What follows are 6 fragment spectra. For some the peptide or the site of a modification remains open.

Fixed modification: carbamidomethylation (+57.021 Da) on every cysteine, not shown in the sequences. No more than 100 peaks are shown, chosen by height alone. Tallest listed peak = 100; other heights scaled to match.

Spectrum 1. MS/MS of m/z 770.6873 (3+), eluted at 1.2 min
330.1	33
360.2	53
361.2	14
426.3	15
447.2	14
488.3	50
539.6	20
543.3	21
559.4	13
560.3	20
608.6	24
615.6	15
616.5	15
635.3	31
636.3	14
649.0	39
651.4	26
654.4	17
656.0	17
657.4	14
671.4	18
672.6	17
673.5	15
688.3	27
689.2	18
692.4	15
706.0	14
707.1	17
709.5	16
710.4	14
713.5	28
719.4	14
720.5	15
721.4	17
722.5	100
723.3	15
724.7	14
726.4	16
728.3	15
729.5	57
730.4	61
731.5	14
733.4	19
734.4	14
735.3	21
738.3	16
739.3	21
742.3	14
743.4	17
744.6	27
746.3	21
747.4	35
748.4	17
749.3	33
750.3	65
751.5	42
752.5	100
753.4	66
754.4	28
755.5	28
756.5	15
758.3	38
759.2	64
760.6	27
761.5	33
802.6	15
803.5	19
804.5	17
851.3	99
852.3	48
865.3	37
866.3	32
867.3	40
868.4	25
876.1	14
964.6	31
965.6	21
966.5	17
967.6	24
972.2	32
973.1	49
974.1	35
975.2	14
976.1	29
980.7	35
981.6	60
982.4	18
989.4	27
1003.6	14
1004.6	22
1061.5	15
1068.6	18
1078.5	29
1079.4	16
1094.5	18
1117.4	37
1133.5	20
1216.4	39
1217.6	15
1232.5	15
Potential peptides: no peptide assigned

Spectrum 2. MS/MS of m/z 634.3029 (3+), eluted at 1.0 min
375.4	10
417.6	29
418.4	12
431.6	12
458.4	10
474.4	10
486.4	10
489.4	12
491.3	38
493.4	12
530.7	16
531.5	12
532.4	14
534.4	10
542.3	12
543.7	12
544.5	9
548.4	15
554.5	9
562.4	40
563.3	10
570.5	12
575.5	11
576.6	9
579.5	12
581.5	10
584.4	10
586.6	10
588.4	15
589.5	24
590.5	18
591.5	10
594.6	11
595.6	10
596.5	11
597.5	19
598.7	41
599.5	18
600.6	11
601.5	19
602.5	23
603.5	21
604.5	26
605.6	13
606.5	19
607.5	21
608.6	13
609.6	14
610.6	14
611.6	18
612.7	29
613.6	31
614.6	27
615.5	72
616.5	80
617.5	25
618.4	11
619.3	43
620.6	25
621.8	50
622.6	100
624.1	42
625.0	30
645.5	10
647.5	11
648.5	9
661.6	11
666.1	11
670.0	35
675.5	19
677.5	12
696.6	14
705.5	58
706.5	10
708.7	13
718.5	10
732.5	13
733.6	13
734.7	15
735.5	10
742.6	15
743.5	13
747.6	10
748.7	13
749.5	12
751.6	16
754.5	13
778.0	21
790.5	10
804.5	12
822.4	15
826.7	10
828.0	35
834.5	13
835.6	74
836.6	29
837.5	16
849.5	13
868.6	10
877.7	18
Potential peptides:
  LNWNTNATYM(+15.99)IASEQK isolated at M+1 - tentative
Peaks accounted for:
491.3,y4
493.4,y8^2
562.4,y5
563.3,y5 isotope
579.5,y10^2
613.6,b10^2
670.0,b11^2
675.5,y6
705.5,b12^2
822.4,y7

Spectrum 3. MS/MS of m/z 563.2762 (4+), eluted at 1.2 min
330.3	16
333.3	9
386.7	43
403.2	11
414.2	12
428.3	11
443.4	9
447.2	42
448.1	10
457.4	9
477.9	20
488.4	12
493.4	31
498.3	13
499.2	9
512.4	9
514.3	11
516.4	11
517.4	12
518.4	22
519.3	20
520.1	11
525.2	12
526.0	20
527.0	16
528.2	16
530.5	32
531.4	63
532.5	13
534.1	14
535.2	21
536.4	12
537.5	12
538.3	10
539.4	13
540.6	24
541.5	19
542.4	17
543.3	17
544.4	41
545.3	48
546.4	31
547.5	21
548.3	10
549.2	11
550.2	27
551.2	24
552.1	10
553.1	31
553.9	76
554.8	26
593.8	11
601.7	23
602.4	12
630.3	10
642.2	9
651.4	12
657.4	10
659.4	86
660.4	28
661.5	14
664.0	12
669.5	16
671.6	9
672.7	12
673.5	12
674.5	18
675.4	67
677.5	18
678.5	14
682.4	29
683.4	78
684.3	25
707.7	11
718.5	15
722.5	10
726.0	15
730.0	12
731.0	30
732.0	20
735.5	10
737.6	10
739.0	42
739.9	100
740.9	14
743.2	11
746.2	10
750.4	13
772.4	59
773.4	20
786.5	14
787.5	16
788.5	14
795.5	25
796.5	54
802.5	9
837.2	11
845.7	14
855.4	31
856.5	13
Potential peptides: no reliable match

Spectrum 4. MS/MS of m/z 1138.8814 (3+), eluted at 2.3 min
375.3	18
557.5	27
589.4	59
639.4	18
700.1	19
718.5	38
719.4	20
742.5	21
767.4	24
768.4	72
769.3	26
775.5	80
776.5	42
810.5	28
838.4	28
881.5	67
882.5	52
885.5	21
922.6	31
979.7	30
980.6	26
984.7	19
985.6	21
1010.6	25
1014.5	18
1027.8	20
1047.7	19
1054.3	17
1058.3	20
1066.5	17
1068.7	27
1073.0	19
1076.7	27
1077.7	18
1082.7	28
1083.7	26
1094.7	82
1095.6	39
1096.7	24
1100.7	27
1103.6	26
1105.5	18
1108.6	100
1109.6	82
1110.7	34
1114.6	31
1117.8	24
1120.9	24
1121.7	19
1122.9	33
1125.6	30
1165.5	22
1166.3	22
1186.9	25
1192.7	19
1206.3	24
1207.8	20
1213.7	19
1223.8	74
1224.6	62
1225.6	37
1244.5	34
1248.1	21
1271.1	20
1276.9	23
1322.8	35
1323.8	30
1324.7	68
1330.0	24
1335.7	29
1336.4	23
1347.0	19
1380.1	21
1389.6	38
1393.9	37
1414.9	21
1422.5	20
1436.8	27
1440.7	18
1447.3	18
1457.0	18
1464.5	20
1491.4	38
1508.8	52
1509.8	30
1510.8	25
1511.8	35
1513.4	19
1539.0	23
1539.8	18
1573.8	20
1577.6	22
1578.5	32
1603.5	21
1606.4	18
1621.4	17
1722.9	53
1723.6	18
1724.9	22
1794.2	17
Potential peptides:
  (+26.02)-NAQGELEIQVGDEVDVALDAVEDGFGETLLSR - fairly confident
Mods: an acetaldehyde adduct on the N-terminus
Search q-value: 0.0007
Peaks accounted for:
375.3,y3
589.4,y5
639.4,b6
718.5,y6
719.4,y6 isotope
768.4,b7
769.3,b7 isotope
775.5,y7
776.5,y7 isotope
881.5,b8
922.6,y8
979.7,y9
1094.7,y10
1095.6,y10 isotope
1108.6,b10
1109.6,b10 isotope
1125.6,y21^2
1223.8,y11
1224.6,y11 isotope
1322.8,y12
1323.8,y12 isotope
1393.9,y13
1464.5,b28^2
1508.8,y14 or b14
1511.8,b29-H2O^2
1577.6,b30^2
1722.9,b16

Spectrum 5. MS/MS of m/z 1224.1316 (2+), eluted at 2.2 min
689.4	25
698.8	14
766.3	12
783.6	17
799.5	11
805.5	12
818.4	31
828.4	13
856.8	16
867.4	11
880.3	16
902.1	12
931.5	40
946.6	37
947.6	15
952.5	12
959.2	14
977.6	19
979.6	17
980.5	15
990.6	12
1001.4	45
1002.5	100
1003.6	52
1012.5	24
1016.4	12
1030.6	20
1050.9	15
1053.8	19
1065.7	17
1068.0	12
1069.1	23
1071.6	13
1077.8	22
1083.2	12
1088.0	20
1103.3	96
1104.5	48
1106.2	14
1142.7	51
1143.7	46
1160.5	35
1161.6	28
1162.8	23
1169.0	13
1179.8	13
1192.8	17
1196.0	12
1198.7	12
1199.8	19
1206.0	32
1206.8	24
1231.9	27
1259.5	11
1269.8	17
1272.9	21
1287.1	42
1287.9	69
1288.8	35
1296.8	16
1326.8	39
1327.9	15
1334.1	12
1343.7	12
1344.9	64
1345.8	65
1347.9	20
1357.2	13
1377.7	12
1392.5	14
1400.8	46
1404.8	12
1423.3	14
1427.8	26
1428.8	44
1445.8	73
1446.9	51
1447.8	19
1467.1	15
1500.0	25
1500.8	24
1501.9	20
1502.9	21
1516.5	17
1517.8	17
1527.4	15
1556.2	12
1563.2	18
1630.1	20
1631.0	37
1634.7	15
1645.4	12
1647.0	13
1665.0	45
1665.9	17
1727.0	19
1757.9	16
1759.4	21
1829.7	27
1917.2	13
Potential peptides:
  GALVDDIVYTIALTAIQ(+0.98)ASQQQQ - fairly confident
Mods: deamidation on Q17
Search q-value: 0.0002
Peaks accounted for:
689.4,y6
783.6,b8
818.4,y7
931.5,y8
946.6,b9
947.6,b9 isotope
1002.5,y9
1003.6,y9 isotope
1103.3,y10
1104.5,y10 isotope
1142.7,b11-H2O
1143.7,b11-H2O isotope
1160.5,b11
1161.6,b11 isotope
1198.7,y11-H2O
1231.9,b12
1287.9,y12
1288.8,y12 isotope
1326.8,b13-H2O
1327.9,b13-H2O isotope
1344.9,b13
1345.8,b13 isotope
1400.8,y13
1427.8,b14-H2O
1445.8,b14
1446.9,b14 isotope
1630.1,b16
1665.0,y15
1665.9,y15 isotope
1917.2,b19

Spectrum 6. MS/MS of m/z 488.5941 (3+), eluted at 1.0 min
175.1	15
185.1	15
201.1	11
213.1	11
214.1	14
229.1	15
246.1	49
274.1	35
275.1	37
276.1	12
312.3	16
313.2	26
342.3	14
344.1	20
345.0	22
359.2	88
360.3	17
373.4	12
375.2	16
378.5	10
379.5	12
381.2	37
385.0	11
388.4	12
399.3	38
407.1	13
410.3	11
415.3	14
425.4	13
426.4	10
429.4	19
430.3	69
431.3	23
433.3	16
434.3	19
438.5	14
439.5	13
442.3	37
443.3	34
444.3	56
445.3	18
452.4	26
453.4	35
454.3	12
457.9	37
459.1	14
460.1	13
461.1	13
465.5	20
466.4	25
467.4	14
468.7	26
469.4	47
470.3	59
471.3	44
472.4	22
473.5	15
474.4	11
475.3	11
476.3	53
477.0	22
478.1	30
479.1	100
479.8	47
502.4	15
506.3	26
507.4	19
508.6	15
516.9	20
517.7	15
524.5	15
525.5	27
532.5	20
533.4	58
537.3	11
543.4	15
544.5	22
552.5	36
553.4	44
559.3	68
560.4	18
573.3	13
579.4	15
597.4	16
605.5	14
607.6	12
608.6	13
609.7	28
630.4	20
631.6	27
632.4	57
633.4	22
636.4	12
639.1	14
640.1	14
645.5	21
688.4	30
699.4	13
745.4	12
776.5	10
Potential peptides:
  LATLP(+15.99)TYEEAIAR - tentative
Peaks accounted for:
175.1,y1
185.1,b2
246.1,y2
342.3,y3-NH3
345.0,y6^2
359.2,y3
360.3,y3 isotope
399.3,b4
430.3,y4
431.3,y4 isotope
444.3,b8-H2O^2
453.4,b8^2
533.4,y9^2
553.4,b10^2
559.3,y5
560.4,y5 isotope
645.5,b12^2
688.4,y6
776.5,b7

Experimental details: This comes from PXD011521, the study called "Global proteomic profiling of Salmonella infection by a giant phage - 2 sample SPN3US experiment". Protease: trypsin. Measurements were performed with LTQ Orbitrap Velos as the instrument. The fragment scans are low resolution (about ±0.5 m/z).